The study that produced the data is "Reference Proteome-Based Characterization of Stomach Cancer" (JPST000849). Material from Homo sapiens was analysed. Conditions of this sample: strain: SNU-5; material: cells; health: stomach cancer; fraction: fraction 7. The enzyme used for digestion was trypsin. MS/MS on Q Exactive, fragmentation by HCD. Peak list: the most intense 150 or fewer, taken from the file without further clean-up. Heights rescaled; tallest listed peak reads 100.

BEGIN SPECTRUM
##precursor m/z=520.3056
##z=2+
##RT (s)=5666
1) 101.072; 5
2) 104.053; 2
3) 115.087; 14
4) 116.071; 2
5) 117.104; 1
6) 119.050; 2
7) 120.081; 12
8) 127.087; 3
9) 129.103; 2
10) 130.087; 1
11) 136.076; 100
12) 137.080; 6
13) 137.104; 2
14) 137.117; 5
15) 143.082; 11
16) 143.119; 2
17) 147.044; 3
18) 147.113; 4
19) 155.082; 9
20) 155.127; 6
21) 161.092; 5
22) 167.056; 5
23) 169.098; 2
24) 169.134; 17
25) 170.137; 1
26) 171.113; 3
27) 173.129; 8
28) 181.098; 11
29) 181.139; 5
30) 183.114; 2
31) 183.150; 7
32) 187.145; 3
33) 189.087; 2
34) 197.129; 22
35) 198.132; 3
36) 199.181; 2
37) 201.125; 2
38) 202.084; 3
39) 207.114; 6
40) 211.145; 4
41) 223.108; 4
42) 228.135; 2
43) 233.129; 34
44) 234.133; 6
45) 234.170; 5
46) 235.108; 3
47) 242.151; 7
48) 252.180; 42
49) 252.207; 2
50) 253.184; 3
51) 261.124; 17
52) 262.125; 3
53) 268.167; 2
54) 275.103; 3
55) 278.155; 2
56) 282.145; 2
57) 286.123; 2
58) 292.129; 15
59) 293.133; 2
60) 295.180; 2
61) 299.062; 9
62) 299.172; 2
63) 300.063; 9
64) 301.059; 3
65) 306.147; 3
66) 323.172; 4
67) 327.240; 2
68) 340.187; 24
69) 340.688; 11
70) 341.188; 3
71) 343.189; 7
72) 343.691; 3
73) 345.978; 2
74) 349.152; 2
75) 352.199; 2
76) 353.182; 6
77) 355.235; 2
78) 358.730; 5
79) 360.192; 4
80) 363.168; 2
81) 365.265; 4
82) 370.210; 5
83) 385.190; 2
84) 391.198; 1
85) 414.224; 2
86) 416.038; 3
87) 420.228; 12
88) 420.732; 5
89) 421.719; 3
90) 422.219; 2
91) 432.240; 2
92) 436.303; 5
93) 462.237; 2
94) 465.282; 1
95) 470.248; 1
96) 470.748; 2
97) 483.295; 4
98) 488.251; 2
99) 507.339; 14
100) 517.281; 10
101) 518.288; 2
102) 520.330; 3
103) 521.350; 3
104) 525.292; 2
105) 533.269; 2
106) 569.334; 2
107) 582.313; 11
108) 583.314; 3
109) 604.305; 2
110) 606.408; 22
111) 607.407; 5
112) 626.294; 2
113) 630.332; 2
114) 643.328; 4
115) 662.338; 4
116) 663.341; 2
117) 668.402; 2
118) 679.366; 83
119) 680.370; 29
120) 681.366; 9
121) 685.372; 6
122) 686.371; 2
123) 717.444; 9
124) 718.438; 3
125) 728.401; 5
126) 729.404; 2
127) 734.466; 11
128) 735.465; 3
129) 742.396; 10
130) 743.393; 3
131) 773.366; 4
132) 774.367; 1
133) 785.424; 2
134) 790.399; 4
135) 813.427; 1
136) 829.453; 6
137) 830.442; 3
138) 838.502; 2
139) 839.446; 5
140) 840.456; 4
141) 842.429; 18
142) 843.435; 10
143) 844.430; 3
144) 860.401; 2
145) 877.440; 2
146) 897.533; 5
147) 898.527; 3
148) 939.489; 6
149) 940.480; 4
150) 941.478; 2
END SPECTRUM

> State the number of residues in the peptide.
10 residues long.

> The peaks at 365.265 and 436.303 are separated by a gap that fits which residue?
Subtraction gives 71.038, which matches the residue mass of alanine (A) (71.037).

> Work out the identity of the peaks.
101.072 imm Q | 115.087 a2 | 136.076 imm Y | 137.080 imm Y+i | 137.117 y1-H2O | 143.082 b2 | 155.127 y1 | 234.170 y2-H2O | 242.151 int(VAA) | 252.180 y2 | 253.184 y2+i | 299.172 int(QVA) | 306.147 b3 | 355.235 int(VAAL) | 363.168 int(AYQ) | 365.265 y3 | 370.210 int(QVAA) | 391.198 int(YQV) | 436.303 y4 | 462.237 int(AYQV) | 507.339 y5 | 533.269 b5 | 604.305 b6 | 606.408 y6 | 607.407 y6+i | 717.444 y7-NH3 | 734.466 y7 | 735.465 y7+i | 897.533 y8

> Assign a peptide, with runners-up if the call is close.
AAYQVAALPK(+8.01)
Match confidence: firm

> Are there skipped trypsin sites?
Zero missed sites.

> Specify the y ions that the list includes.
y1, y2, y3, y4, y5, y6, y7 and y8.

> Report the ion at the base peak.
The m/z 136.076 peak is imm Y, meaning the immonium ion of tyrosine.